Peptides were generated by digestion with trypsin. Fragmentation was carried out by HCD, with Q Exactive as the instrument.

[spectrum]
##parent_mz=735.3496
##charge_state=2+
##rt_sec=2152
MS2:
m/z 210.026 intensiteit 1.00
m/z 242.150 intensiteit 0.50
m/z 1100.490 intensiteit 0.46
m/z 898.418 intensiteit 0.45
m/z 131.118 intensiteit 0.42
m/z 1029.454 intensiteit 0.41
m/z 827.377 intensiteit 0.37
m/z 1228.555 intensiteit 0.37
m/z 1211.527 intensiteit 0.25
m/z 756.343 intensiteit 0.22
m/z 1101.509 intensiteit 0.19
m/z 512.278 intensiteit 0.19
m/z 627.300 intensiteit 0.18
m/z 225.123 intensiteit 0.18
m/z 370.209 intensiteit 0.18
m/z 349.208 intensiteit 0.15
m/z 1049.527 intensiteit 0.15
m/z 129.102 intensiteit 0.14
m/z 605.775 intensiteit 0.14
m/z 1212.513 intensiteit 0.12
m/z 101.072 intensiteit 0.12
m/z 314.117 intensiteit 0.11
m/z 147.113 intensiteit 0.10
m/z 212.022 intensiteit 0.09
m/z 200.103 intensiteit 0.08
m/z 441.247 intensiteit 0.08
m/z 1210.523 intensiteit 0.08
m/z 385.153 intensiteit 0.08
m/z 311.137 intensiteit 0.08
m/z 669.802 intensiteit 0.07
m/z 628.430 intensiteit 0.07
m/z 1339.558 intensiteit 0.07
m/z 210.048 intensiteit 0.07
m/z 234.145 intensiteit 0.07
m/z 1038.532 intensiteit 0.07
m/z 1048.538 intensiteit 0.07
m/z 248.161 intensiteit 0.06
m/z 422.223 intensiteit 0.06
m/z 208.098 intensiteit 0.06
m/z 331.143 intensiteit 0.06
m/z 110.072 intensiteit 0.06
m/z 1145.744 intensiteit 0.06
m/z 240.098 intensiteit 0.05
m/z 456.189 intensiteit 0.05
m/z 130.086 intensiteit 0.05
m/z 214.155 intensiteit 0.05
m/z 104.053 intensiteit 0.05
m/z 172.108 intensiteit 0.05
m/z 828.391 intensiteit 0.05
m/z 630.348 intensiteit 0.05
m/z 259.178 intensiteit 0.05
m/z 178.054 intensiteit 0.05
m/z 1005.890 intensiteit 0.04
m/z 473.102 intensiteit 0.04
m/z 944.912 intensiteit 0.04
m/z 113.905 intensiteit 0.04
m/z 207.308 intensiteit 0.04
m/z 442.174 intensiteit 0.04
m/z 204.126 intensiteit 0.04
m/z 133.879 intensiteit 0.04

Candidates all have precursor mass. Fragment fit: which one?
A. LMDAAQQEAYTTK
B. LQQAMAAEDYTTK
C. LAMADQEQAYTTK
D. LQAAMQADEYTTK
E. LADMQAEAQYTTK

LQQAMAAEDYTTK, candidate B.

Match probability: 0.99
Fragment assignments: 147.113 [y_1 +K] | 248.161 [y_2 +T] | 349.208 [y_3 +T] | 512.278 [y_4 +Y] | 627.300 [y_5 +D] | 756.343 [y_6 +E] | 827.377 [y_7 +A] | 898.418 [y_8 +A] | 1029.454 [y_9 +M] | 1100.490 [y_10 +A] | 1228.555 [y_11 +Q] | 242.150 [b_2 +LQ] | 370.209 [b_3 +Q] | 441.247 [b_4 +A] | 129.102 [y_1-H2O] | 130.086 [y_1-NH3] | 1211.527 [y_11-NH3] | 605.775 [y_11-H2O++] | 669.802 [y_12-H2O++] | 225.123 [b_2-NH3] | 214.155 [a_2] | 172.108 [internal QA-CO] | 200.103 [internal QA] | 331.143 [internal QAM] | 101.072 [imm Q] | 104.053 [imm M]